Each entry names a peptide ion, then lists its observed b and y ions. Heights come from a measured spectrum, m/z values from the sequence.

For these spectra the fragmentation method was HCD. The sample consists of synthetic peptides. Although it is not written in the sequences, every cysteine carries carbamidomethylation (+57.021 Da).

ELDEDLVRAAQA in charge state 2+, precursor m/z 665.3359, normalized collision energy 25
<peaks>
> 218.11, 699 = y2
> 243.13, 420 = b2
> 289.15, 120 = y3
> 358.16, 170 = b3
> 360.19, 100 = y4
> 485.75, 40 = b8++
> 487.20, 110 = b4
> 516.29, 999 = y5
> 521.26, 130 = b9++
> 544.27, 40 = y10++
> 556.78, 160 = b10++
> 602.23, 170 = b5
> 615.36, 719 = y6
> 620.81, 430 = b11++
> 715.31, 160 = b6
> 728.44, 390 = y7
> 814.38, 100 = b7
> 843.47, 579 = y8
> 970.48, 180 = b8
> 972.51, 310 = y9
> 1041.52, 150 = b9
> 1087.54, 769 = y10
> 1112.56, 729 = b10
</peaks>

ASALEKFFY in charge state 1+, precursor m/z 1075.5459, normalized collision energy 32
<peaks>
> 159.08, 40 = b2
> 230.11, 280 = b3
> 329.15, 70 = y2
> 343.20, 380 = b4
> 472.24, 450 = b5
> 600.34, 160 = b6
> 604.31, 340 = y4
> 733.36, 90 = y5
> 747.40, 999 = b7
> 894.47, 350 = b8
</peaks>

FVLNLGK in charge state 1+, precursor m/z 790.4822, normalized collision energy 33
<peaks>
> 147.11, 110 = y1
> 204.13, 490 = y2
> 247.14, 999 = b2
> 317.22, 649 = y3
> 360.23, 390 = b3
> 431.26, 749 = y4
> 474.27, 649 = b4
> 544.35, 659 = y5
> 587.36, 300 = b5
> 643.41, 60 = y6
> 644.38, 40 = b6
</peaks>

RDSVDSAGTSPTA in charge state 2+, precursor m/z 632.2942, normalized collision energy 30
<peaks>
> 191.10, 100 = y2
> 272.14, 20 = b2
> 288.16, 999 = y3
> 366.17, 20 = b7++
> 375.19, 140 = y4
> 394.68, 40 = b8++
> 445.20, 20 = b9++
> 458.24, 30 = b4
> 533.26, 20 = y6
> 537.25, 10 = b11++
> 573.26, 90 = b5
> 587.77, 30 = b12++
> 660.29, 50 = b6
> 731.33, 110 = b7
> 788.35, 90 = b8
> 889.40, 210 = b9
> 976.43, 789 = b10
</peaks>

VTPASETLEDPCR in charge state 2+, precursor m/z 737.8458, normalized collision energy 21
<peaks>
> 201.12, 40 = b2
> 369.21, 10 = b4
> 432.20, 60 = y3
> 547.23, 30 = y4
> 585.29, 10 = b6
> 637.79, 999 = y11++
> 676.27, 40 = y5
> 688.31, 30 = y12++
> 789.36, 20 = y6
> 799.42, 20 = b8
> 890.40, 30 = y7
> 928.46, 10 = b9
> 1019.45, 20 = y8
> 1043.49, 20 = b10
> 1106.48, 30 = y9
> 1274.57, 60 = y11
</peaks>

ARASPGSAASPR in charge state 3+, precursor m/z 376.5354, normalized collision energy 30
<peaks>
> 136.59, 10 = y2++
> 175.12, 250 = y1
> 180.11, 30 = y3++
> 193.61, 10 = b4++
> 215.62, 10 = y4++
> 228.15, 80 = b2
> 242.14, 50 = b5++
> 251.14, 10 = y5++
> 270.65, 50 = b6++
> 272.17, 250 = y2
> 299.18, 20 = b3
> 314.16, 80 = b7++
> 349.68, 20 = b8++
> 359.20, 529 = y3
> 386.21, 519 = b4
> 430.24, 999 = y4
> 483.27, 20 = b5
> 501.28, 340 = y5
> 540.29, 390 = b6
> 588.31, 130 = y6
> 627.32, 340 = b7
> 645.33, 100 = y7
> 698.36, 80 = b8
</peaks>

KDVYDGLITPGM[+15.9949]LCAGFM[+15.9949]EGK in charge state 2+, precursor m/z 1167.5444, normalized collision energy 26
<peaks>
> 204.13, 40 = y2
> 244.13, 60 = b2
> 333.18, 80 = y3
> 343.20, 90 = b3
> 480.21, 50 = y4
> 506.26, 130 = b4
> 621.29, 559 = b5
> 678.31, 50 = b6
> 684.30, 100 = y6
> 755.34, 100 = y7
> 791.39, 360 = b7
> 904.48, 809 = b8
> 915.37, 130 = y8
> 1005.53, 959 = b9
> 1028.45, 80 = y9
> 1102.58, 40 = b10
> 1232.51, 40 = y11
> 1329.56, 999 = y12
> 1430.61, 599 = y13
> 1543.70, 210 = y14
> 1650.79, 100 = b15
> 1713.80, 190 = y16
</peaks>

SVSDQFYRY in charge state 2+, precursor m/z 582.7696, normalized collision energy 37
<peaks>
> 182.08, 110 = y1
> 187.11, 320 = b2
> 274.14, 30 = b3
> 338.18, 170 = y2
> 501.25, 200 = y3
> 648.31, 310 = y4
> 776.37, 519 = y5
> 891.40, 160 = y6
> 978.43, 999 = y7
</peaks>

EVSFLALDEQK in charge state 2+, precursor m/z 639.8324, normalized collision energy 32
<peaks>
> 147.11, 50 = y1
> 229.12, 280 = b2
> 275.17, 160 = y2
> 316.15, 90 = b3
> 404.21, 130 = y3
> 408.73, 10 = y7++
> 463.22, 30 = b4
> 519.24, 330 = y4
> 576.30, 10 = b5
> 632.33, 440 = y5
> 647.34, 30 = b6
> 703.36, 999 = y6
> 816.45, 589 = y7
> 963.51, 190 = y8
> 1050.55, 619 = y9
</peaks>